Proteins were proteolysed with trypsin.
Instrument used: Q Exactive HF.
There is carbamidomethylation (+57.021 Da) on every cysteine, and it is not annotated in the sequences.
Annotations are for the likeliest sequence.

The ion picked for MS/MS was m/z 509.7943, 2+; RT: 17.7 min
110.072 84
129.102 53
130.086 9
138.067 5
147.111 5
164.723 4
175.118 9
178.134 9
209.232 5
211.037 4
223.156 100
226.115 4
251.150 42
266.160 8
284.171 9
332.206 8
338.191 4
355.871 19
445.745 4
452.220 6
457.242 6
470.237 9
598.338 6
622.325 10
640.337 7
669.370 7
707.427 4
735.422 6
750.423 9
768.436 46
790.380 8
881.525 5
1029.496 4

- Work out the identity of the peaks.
  110.072 Imm-H | 129.102 y1-H2O | 130.086 y1-NH3 | 147.111 y1 | 223.156 a2 | 251.150 b2 | 266.160 y2-H2O | 284.171 y2 | 332.206 b3-H2O | 452.220 y4-H2O | 470.237 y4 | 598.338 y5 | 669.370 y6 | 707.427 a7 | 735.422 b7 | 750.423 y7-H2O | 768.436 y7 | 881.525 y8

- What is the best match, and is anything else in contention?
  {"HIVAKGEHK": "99%"}

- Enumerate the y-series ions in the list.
  y1, y2, y4, y5, y6, y7 and y8.

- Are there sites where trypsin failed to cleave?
  n = 1; after K5.